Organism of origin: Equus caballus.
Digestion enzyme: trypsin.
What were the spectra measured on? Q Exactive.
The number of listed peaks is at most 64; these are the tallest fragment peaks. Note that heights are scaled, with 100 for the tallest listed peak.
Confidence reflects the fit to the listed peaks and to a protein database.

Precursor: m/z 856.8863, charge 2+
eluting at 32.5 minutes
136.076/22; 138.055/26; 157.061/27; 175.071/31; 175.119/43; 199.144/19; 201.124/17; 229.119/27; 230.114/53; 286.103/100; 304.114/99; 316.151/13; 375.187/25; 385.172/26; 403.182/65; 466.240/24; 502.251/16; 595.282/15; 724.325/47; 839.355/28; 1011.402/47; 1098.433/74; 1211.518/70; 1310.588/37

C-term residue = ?
Residue: arginine (R).

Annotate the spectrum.
136.076 is Imm-Y | 157.061 is b2-H2O | 175.071 is b2 | 175.119 is y1 | 199.144 is VV internal | 201.124 is LS internal | 229.119 is EV internal | 286.103 is b3-H2O | 304.114 is b3 | 316.151 is SEV internal | 375.187 is a4 | 385.172 is b4-H2O | 403.182 is b4 | 466.240 is y3 | 502.251 is b5 | 595.282 is y4 | 724.325 is y5 | 839.355 is y6 | 1011.402 is y8 | 1098.433 is y9 | 1211.518 is y10 | 1310.588 is y11

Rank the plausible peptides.
SSEVVLSGDDEEYQR (99%)

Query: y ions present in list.
y1, y3, y4, y5, y6, y8, y9, y10 and y11.

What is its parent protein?
AHNAK nucleoprotein (AHNAK, A0A3Q2HJF2), residues 110 to 124.

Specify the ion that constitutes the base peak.
m/z 286.103 is assigned as b3-H2O, that is, the first 3 residues (SSE), charge 1+ after loss of water.

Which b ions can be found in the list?
b2, b3, b4 and b5.